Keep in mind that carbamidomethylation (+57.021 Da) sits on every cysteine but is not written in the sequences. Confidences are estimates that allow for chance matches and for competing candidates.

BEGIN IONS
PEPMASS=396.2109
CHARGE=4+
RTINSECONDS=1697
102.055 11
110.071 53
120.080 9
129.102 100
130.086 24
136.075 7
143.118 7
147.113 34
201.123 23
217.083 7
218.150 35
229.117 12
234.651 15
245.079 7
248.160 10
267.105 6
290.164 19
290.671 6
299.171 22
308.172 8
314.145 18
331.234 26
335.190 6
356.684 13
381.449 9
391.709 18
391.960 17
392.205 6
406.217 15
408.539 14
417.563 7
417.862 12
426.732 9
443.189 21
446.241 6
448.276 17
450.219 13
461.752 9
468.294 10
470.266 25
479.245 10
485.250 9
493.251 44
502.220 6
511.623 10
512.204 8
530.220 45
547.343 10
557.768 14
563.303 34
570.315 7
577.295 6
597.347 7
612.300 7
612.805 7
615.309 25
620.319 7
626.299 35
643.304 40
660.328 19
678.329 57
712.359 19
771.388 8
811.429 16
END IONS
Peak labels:
m/z 147.11: y1 +K
m/z 218.15: y2 +A
m/z 331.23: y3 +L
m/z 468.29: y4 +H
m/z 234.65: y4^2+
m/z 299.17: y5^2+ +E
m/z 712.36: y6 +D
m/z 356.68: y6^2+
m/z 811.43: y7 +V
m/z 406.22: y7^2+
m/z 470.27: y8^2+ +K
m/z 314.15: b2 +[+42.0106]-RD
m/z 443.19: b3 +E
m/z 530.22: b4 +S
m/z 643.30: b5 +L
m/z 493.25: b8^2+ +KVD
m/z 557.77: b9^2+ +E
m/z 626.30: b10^2+ +H
m/z 479.25: b12^3+ +LA
m/z 129.10: y1-H2O
m/z 130.09: y1-NH3
m/z 201.12: y2-NH3
m/z 290.16: y5-H2O^2+
m/z 461.75: y8-NH3^2+
m/z 512.20: b4-H2O
m/z 426.73: b7-H2O^2+
m/z 615.31: a5
m/z 391.71: precursor-H2O^4+
m/z 217.08: int. ES
m/z 245.08: int. DE
m/z 102.06: immonium E
m/z 110.07: immonium H
m/z 391.96: precursor-H2O^4+ 13C
Peptide candidates:
1. [+42.0106]-RDESLKVDEHLAK (secure)
Theoretical neutral mass: 1580.8158 Da; Precursor error: -0.8 ppm; Share of listed intensity explained: 69%; Protein match: Annexin A3 (ANXA3, P12429); Protein positions: 164-176

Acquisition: The sample derives from Homo sapiens. Enzymatic digestion was performed using trypsin. Ions fragmented via HCD.